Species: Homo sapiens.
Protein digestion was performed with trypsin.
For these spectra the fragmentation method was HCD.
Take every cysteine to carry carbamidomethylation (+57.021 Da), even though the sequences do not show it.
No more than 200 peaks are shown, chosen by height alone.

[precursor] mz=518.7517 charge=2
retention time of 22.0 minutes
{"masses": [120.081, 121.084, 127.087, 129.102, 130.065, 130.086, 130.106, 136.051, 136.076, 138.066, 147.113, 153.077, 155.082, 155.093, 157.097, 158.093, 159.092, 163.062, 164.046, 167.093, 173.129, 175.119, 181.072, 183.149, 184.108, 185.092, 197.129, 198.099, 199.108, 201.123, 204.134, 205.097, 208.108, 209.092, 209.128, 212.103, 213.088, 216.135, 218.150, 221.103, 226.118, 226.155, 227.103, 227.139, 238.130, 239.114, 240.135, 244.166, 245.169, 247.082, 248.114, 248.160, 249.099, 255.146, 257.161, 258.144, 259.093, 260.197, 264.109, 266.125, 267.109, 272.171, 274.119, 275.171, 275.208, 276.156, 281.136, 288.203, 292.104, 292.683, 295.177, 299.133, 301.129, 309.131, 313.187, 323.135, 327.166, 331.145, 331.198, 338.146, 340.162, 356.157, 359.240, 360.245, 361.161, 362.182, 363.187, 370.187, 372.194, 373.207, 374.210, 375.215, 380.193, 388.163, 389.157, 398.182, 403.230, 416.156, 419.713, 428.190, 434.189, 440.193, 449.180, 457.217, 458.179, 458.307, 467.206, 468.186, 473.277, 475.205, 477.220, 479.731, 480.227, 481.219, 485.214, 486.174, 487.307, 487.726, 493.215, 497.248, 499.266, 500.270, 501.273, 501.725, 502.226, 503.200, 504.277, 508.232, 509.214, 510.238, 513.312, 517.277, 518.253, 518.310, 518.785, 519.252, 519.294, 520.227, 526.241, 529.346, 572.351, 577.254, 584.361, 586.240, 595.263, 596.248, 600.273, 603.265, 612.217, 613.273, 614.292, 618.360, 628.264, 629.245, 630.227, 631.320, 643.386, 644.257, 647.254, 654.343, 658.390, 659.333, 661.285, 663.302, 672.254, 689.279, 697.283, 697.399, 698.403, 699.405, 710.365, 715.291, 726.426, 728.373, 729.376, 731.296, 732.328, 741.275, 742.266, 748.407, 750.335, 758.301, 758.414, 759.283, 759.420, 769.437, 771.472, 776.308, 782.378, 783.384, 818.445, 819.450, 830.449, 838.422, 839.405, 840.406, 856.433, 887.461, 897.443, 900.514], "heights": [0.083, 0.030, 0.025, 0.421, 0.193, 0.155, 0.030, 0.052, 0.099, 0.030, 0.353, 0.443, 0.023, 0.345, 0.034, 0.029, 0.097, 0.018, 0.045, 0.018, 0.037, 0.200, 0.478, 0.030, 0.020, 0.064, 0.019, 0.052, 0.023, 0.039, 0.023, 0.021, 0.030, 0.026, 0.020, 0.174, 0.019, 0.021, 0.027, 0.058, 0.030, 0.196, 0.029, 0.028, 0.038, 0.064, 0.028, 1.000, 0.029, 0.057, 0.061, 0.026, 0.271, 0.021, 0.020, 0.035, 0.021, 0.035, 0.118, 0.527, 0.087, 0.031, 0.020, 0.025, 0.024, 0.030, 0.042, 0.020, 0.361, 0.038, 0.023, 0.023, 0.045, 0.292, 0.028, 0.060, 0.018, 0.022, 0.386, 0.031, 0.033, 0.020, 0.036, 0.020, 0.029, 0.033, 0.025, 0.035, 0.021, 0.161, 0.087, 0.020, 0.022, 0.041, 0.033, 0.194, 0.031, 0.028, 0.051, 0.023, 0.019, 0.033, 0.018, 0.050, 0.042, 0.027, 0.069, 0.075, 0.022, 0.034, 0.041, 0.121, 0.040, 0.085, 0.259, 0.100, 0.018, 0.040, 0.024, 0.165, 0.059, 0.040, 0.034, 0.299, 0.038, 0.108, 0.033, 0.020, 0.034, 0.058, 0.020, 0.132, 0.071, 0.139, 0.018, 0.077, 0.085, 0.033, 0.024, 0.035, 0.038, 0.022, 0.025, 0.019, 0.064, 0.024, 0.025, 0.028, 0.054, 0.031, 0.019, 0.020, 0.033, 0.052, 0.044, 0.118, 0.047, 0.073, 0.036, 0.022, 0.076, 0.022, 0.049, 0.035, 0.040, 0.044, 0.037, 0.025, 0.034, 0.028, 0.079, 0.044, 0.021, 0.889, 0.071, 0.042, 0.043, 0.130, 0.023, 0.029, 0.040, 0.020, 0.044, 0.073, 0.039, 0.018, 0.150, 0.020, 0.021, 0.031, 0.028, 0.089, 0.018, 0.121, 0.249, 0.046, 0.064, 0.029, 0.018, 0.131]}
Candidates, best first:
  [+43.0058]-HQPNWSPK | 99%
Mass error: +0.2 ppm; Matched intensity: 47%; Cleavages seen: 6 of 7; Precursor neutral mass: 1035.489 Da; Stretches of unproven order: N4-W5
Ions assigned:
147.11	y1
244.17	y2
331.20	y3
631.32	y5
728.37	y6
856.43	y7
181.07	b1
309.13	b2
129.10	y1-H2O
130.09	y1-NH3
226.16	y2-H2O
227.14	y2-NH3
313.19	y3-H2O
499.27	y4-H2O
614.29	y5-NH3
710.37	y6-H2O
838.42	y7-H2O
839.41	y7-NH3
419.71	y7-H2O++
292.10	b2-NH3
389.16	b3-NH3
503.20	b4-NH3
689.28	b5-NH3
776.31	b6-NH3
153.08	a1
281.14	a2
510.24	parent-NH3++
157.10	internal SP-CO
184.11	internal PN-CO
185.09	internal SP
212.10	internal PN
226.12	internal QP
274.12	internal WS
301.13	internal NW
340.16	internal QPN
388.16	internal NWS
398.18	internal PNW
485.21	internal PNWS
526.24	internal QPNW
159.09	immonium W
130.11	y1-H2O isotope
245.17	y2 isotope
500.27	y4-H2O isotope
729.38	y6 isotope
840.41	y7-NH3 isotope